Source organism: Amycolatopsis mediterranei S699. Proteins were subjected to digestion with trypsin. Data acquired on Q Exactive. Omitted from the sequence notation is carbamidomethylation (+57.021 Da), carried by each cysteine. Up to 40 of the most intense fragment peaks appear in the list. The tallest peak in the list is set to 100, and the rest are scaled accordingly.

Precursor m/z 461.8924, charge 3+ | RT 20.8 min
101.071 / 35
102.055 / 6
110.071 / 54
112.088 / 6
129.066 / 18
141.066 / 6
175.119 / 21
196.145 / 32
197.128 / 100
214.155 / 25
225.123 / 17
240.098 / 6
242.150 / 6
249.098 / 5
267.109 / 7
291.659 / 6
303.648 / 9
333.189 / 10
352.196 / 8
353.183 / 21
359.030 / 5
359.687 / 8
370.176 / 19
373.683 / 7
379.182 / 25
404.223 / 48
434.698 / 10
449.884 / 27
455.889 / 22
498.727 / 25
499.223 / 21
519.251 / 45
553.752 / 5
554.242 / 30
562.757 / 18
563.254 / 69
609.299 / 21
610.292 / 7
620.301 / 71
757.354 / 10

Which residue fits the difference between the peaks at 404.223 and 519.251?
The match is aspartate (D): gap 115.028, residue mass 115.027.

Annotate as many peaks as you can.
y(1) 175.119 | y(3) 333.189 | y(4) 404.223 | y(5) 519.251 | y(6) 620.301 | y(7) 757.354 | y(7)++ 379.182 | b(2) 242.150 | y(7)-H2O++ 370.176 | y(8)-H2O++ 434.698 | y(9)-H2O++ 498.727 | y(9)-NH3++ 499.223 | y(10)-H2O++ 562.757 | y(10)-NH3++ 563.254 | b(2)-NH3 225.123 | b(3)-H2O 352.196 | b(3)-NH3 353.183 | b(5)-H2O 609.299 | b(5)-NH3 610.292 | b(6)-H2O++ 373.683 | a(1) 101.071 | a(2) 214.155 | prec-H2O+++ 455.889 | internal-EH-H2O 249.098 | internal-EH 267.109 | imm. E 102.055 | imm. H 110.071 | imm. R-NH3 112.088

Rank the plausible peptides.
- QLQQEHTDAASR, 0.99

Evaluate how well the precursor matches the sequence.
The calculated m/z equals 461.8919; accordingly, the error equals +1.1 ppm.

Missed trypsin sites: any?
Zero missed sites.

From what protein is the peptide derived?
Integral membrane protein (RAM_45910, A0A9R0P7H3), residues 165 to 176.

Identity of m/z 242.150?
The ion b(2) gives the peak at m/z 242.150; it corresponds to the first 2 residues (QL), charge 1+.